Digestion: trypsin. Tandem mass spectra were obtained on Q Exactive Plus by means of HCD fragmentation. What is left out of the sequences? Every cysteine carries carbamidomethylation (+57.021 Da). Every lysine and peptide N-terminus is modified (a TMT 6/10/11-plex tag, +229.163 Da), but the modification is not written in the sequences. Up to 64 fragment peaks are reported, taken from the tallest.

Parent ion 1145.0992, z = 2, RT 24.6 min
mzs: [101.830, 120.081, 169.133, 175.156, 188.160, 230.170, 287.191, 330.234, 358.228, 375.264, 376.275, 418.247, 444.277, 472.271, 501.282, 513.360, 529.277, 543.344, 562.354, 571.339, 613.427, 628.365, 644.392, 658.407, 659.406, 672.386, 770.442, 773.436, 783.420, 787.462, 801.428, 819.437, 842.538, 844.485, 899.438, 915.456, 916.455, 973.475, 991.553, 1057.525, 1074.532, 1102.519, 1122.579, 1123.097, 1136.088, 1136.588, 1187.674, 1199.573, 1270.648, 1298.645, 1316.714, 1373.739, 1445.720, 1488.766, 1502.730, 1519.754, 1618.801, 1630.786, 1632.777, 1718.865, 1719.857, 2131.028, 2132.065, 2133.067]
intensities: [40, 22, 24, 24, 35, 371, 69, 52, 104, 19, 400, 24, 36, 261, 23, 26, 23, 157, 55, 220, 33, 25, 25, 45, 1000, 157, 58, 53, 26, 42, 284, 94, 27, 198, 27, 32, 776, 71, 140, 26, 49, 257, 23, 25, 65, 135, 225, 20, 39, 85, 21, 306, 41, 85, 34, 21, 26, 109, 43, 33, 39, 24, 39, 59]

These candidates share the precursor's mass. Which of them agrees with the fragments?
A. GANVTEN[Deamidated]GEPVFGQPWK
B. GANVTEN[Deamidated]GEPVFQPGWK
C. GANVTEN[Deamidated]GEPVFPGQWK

Answer: A
Matched b and y ion counts: 25 for A, 21 for B and 21 for C.

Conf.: 0.99
Peak identities: Imm-F (120.081), cleaved tag (230.170), b1 (287.191), a2 (330.234), b2 (358.228), y1 (376.275), a3 (444.277), b3 (472.271), int(PVFGQ) (529.277), a4 (543.344), y2 (562.354), b4 (571.339), a5 (644.392), y3 (659.406), b5 (672.386), y4-NH3 (770.442), a6 (773.436), b6-H2O (783.420), y4 (787.462), b6 (801.428), y5 (844.485), b7 (916.455), b8 (973.475), y6 (991.553), b9 (1102.519), parent-H2O 2+ (1136.088), parent-NH3 2+ (1136.588), y8 (1187.674), b10 (1199.573), a11 (1270.648), b11 (1298.645), y9 (1316.714), y10 (1373.739), b12 (1445.720), y11 (1488.766), b13 (1502.730), b14 (1630.786), y13 (1718.865), y13 isotope (1719.857)